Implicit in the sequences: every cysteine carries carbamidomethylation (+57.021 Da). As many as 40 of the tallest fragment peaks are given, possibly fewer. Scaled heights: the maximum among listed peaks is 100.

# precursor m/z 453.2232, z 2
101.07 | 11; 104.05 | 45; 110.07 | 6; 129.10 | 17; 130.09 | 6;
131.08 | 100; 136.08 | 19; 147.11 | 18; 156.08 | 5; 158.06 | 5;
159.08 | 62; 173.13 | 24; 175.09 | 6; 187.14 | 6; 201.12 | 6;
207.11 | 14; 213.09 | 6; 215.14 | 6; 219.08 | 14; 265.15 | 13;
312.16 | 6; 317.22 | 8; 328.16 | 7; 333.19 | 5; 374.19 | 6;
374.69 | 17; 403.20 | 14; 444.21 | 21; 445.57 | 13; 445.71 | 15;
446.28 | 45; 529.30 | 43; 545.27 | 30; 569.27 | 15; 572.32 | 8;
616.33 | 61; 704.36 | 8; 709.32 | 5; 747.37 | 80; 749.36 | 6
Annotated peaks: {"y1": 147.11, "y3": 317.22, "y5": 529.30, "y5²⁺": 265.15, "y6": 616.33, "y7": 747.37, "y7²⁺": 374.19, "b2": 159.08, "y1-H2O": 129.10, "y1-NH3": 130.09, "y2-NH3": 201.12, "a2": 131.08, "internal PD": 213.09, "internal MS": 219.08, "internal PDV": 312.16, "imm(M)": 104.05}
Peptide: SAMSPDVAK
Match confidence: near certain, 99%
Could also be: -
Formula: C37H64N10O14S; Mass error: -0.6 ppm; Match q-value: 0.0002; Protein: Ankyrin-3 (Ank3, O70511); Position in protein: 2289-2297; Neutral mass: 904.432 Da; Stretches of unproven order: S1-A2, P5-D6, V7-A8

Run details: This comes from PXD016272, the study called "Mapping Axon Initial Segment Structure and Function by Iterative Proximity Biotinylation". The sample was taken from Rattus norvegicus. Sample details: strain: Sprague-Dawley; material: primary hippocampal neurons; extract: streptavidin pull-down of biotinylated proteins. Proteolytic enzyme: trypsin. Peptides were fragmented with HCD.